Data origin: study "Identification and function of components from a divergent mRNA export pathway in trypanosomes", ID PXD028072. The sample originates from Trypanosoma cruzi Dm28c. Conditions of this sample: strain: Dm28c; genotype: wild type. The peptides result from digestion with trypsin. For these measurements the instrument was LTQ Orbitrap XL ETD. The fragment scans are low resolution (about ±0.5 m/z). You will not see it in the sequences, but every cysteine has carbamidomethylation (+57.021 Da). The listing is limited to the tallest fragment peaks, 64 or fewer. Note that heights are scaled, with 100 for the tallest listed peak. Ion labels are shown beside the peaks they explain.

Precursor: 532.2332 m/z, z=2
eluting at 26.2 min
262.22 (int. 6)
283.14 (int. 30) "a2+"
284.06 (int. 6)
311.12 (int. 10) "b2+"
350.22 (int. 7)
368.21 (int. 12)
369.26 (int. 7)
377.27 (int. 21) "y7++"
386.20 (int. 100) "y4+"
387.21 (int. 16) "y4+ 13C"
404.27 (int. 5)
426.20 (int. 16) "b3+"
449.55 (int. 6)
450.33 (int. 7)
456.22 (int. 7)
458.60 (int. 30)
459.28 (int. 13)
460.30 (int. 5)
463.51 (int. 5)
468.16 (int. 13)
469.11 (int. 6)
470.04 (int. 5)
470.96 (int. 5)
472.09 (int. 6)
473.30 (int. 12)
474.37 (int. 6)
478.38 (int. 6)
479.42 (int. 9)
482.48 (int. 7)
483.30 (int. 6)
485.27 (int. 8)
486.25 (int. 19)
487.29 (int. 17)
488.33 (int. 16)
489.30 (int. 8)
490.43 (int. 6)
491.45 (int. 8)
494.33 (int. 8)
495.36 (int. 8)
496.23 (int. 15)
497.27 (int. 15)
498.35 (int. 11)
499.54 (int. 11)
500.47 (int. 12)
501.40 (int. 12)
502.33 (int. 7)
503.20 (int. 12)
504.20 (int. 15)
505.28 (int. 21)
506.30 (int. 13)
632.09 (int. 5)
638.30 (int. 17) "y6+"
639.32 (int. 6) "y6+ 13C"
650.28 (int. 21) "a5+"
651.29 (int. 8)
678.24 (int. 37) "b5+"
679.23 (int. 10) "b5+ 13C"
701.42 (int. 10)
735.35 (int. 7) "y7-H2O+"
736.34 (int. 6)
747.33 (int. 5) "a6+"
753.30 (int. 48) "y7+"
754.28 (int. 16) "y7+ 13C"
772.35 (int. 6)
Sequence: FYDDHPGGR [confident, 99%]
Modified residues: none | Precursor error: -0.1 ppm | Bonds covered: 3 of 8 | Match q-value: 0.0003 | Precursor neutral mass: 1062.452 Da | Order not fixed by the main ion series: F1-Y2, D4-H5, P6-R9